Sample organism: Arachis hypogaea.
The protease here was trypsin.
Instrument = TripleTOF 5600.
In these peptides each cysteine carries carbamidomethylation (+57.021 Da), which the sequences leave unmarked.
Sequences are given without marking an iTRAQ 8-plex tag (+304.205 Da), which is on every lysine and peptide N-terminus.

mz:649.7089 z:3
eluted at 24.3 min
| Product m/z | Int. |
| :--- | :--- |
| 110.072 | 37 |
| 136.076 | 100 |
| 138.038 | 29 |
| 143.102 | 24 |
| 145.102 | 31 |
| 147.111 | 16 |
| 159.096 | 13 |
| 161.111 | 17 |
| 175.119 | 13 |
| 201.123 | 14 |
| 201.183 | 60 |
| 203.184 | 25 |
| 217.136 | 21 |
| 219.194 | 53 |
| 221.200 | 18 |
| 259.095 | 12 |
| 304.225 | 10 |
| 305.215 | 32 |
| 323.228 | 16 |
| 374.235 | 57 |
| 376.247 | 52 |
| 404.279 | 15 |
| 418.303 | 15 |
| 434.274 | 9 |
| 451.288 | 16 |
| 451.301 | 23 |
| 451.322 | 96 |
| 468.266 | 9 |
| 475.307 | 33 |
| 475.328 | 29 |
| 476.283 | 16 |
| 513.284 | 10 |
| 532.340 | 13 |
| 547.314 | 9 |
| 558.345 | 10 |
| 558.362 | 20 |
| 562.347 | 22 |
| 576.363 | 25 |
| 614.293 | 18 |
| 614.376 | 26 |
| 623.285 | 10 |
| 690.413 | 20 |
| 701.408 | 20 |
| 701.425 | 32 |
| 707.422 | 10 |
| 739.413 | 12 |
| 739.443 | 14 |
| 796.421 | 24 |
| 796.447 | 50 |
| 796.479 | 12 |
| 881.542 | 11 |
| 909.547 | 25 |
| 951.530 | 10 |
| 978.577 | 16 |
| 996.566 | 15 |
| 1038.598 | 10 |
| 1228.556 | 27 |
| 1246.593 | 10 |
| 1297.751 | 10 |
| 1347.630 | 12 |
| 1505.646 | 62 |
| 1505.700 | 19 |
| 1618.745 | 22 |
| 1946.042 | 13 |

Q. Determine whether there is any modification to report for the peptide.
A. No, there is none to report.

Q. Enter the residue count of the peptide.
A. 12 residues in total.

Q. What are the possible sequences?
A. AVTYGLSPFQQK
Assignment confidence: 99%
Not ruled out: n/a

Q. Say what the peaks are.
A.
| m/z | ion |
|---|---|
| 136.076 | imm Y |
| 305.215 | cleaved tag |
| 376.247 | b1 |
| 451.322 | y1 |
| 476.283 | y5++ |
| 558.362 | b3-H2O |
| 562.347 | y2-NH3 |
| 576.363 | b3 |
| 690.413 | y3-NH3 |
| 707.422 | y3 |
| 739.443 | b4 |
| 796.447 | b5 |
| 881.542 | a6 |
| 909.547 | b6 |
| 996.566 | b7 |
| 1038.598 | y6 |